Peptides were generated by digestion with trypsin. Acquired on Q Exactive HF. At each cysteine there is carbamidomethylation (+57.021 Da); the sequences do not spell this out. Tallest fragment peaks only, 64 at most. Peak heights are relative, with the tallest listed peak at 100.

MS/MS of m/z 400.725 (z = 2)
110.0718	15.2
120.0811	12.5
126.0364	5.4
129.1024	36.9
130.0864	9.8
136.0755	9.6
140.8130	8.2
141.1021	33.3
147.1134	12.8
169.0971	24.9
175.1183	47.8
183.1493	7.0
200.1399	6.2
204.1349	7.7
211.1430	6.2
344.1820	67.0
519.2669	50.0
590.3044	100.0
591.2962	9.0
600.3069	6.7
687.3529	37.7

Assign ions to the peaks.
{"y1": 175.1183, "y4": 519.2669, "y5": 590.3044, "y6": 687.3529, "y6++": 344.1820, "b2": 211.1430, "a2": 183.1493, "PA-CO internal": 141.1021, "PA internal": 169.0971}

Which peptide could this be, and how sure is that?
LPAGWTR
Confidence in the match: 95%